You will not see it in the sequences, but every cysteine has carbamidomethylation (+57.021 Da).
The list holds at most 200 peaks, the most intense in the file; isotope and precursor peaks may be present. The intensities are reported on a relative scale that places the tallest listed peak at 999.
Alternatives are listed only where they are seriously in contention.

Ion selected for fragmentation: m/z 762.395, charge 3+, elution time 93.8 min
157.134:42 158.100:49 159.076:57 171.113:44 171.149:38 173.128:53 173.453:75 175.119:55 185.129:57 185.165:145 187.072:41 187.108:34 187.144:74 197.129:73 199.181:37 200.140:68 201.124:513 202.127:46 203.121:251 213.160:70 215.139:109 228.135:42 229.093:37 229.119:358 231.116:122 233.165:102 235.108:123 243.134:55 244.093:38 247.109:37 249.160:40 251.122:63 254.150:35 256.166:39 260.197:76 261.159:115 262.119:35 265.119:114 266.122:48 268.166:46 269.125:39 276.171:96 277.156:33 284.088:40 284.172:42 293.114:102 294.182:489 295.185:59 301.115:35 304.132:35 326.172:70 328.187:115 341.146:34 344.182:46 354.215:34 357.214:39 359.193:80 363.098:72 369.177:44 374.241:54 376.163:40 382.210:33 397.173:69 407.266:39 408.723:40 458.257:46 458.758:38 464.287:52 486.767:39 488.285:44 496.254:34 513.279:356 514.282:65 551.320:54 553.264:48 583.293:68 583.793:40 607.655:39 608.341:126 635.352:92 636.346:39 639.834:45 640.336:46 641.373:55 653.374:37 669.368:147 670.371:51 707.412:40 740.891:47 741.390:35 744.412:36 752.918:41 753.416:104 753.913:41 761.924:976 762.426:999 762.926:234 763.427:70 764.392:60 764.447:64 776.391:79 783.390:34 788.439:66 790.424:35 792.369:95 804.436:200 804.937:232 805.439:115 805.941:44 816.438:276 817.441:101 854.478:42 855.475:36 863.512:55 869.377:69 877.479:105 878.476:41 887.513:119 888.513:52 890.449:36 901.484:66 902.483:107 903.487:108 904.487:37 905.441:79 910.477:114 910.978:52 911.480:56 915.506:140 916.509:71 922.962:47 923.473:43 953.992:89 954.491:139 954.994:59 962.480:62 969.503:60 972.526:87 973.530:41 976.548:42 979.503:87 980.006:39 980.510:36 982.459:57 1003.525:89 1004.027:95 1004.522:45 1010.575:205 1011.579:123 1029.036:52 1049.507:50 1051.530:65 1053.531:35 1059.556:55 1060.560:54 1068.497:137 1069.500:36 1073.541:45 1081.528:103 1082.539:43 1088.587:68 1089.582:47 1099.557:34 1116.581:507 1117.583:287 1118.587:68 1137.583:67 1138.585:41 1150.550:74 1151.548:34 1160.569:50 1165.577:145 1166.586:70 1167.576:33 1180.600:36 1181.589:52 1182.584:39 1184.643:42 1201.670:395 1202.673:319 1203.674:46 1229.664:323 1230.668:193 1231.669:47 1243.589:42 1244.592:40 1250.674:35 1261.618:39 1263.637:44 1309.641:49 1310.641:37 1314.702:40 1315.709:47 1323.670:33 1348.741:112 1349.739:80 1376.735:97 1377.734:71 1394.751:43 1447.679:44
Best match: DIVIEERNPNEVLEFNNLK
Match confidence: confident, 99%
Molecular formula: C100H161N27O34
Protein match: S-methyl-5-thioribose-1-phosphate isomerase (mtnA, D5RDB1)
Location: 283-301
Taxon: Fusobacterium nucleatum
Residues the ladder does not order: D1-I2, E5-N8, P9-N10, L18-K19
Explained peaks: a(2) 201.124, a(2) isotope 202.127, b(2) 229.119, y(2) 260.197, b(3) 328.187, y(3)-NH3 357.214, y(3) 374.241, y(4) 488.285, y(5) 635.352, y(6) 764.392, y(7) 877.479, y(7) isotope 878.476, b(15)-H2O++ 890.449, y(15)++ 922.962, b(8) 969.503, y(8) 976.548, y(16)++ 979.503, y(16)++ isotope 980.006, y(16)++ 2nd isotope 980.510, y(17)++ 1029.036, b(10) 1180.600, b(11) 1309.641, b(11) isotope 1310.641

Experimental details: The sample is from Fusobacterium nucleatum subsp. nucleatum ATCC 23726. Proteins were proteolysed with trypsin. The fragmentation method was HCD, and the measurements were made on Orbitrap Fusion.